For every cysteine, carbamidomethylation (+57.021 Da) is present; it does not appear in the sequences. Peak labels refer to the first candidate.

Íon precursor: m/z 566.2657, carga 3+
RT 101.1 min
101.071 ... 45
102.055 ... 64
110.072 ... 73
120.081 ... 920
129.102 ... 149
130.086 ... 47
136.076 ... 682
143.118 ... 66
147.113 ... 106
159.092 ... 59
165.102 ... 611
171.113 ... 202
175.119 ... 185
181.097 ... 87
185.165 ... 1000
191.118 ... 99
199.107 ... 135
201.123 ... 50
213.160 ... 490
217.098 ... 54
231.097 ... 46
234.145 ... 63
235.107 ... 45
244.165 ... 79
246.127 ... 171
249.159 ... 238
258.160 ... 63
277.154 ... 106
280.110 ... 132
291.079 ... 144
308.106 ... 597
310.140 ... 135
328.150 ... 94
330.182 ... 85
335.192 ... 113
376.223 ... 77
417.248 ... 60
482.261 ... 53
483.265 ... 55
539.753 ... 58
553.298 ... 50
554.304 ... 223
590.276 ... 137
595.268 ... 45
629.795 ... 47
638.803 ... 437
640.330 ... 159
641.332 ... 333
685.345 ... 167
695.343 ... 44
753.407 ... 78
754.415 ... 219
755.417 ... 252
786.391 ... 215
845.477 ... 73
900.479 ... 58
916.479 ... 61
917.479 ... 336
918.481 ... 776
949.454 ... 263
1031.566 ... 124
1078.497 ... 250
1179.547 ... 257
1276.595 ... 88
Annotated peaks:
175.119 → y1 +R
417.248 → y3 +IE
554.304 → y4 +H
685.345 → y5 +M
786.391 → y6 +T
949.454 → y7 +Y
1078.497 → y8 +E
539.753 → y8^2+
1179.547 → y9 +T
590.276 → y9^2+
1276.595 → y10 +P
638.803 → y10^2+
695.343 → y11^2+ +I
308.106 → b2 +FC
629.795 → y10-18^2+
280.110 → a2
310.140 → int PTE-18
328.150 → int PTE
102.055 → imm E
110.072 → imm H
120.081 → imm F
136.076 → imm Y
Match: FCIPTEYTMHIER
Est. probability: 99%
Elemental formula: C75H113N19O22S2
Calculated monoisotopic mass: 1695.7749 Da
Precursor error: +0.2 ppm
Share of listed intensity explained: 42%
Cleavages seen: 10 of 12
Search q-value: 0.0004
Source protein: Thyrotropin subunit beta (TSHB, P01222)
Organism: Homo sapiens
Peptide ends: one end was not made by the enzyme
Residues the ladder does not order: F1-C2, I11-E12

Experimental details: The biological material was derived from Homo sapiens. Sample details: material: tumor tissue; clinical group: adamantinomatous craniopharyngioma. Protein cleavage by trypsin. Setup: Q Exactive Plus, HCD.